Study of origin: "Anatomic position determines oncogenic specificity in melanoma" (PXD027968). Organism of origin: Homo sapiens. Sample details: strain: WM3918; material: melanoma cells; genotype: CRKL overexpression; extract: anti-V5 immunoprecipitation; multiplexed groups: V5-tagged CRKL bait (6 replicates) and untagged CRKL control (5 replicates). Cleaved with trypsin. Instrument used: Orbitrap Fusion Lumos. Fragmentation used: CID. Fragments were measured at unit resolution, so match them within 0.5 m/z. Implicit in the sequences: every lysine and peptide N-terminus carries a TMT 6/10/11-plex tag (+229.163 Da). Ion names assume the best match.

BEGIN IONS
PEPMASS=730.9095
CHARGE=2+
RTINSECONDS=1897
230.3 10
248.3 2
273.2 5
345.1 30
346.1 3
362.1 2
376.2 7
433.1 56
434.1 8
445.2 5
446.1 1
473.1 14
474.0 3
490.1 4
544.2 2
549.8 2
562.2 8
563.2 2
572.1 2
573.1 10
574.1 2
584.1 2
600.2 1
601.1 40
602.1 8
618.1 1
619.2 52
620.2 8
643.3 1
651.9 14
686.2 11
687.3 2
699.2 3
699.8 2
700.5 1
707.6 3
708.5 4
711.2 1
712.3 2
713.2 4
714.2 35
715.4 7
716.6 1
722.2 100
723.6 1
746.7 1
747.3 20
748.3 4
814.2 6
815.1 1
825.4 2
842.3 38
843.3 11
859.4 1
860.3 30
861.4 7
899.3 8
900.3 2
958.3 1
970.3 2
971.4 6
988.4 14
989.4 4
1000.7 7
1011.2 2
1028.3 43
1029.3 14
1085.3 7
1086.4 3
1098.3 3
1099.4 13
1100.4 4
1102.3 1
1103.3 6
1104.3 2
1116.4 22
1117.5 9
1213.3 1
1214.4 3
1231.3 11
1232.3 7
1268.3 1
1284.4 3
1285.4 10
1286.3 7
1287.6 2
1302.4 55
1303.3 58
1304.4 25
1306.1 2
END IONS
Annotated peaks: 376.2 = y1 +K | 433.1 = y2 +G | 562.2 = y3 +E | 619.2 = y4 +G | 747.3 = y5 +Q | 860.3 = y6 +L | 988.4 = y7 +Q | 1116.4 = y8 +Q | 345.1 = b1 +D | 473.1 = b2 +Q | 601.1 = b3 +Q | 714.2 = b4 +L | 842.3 = b5 +Q | 899.3 = b6 +G | 1028.3 = b7 +E | 1085.3 = b8 +G | 544.2 = y3-H2O | 971.4 = y7-NH3 | 1099.4 = y8-NH3 | 445.2 = a2 | 573.1 = a3 | 686.2 = a4 | 722.2 = parent-H2O++ | 434.1 = y2 isotope | 474.0 = b2 isotope | 563.2 = y3 isotope | 620.2 = y4 isotope | 715.4 = b4 isotope | 748.3 = y5 isotope | 861.4 = y6 isotope | 900.3 = b6 isotope | 989.4 = y7 isotope | 1029.3 = b7 isotope | 1086.4 = b8 isotope | 1100.4 = y8-NH3 isotope | 1117.5 = y8 isotope
Hits: {"DQQLQGEGK": "99%"}
Chemical formula: C56[13C]8H107N15[15N]2O21; Theoretical neutral mass: 1459.8037 Da; Mass error: +0.5 ppm; Intensity explained: 67%; Backbone bonds with an ion: 8 of 8; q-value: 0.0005; Protein match: SERPINE1 mRNA-binding protein 1 (SERBP1, Q8NC51); Precursor neutral mass: 1459.804 Da; Order taken from the database: none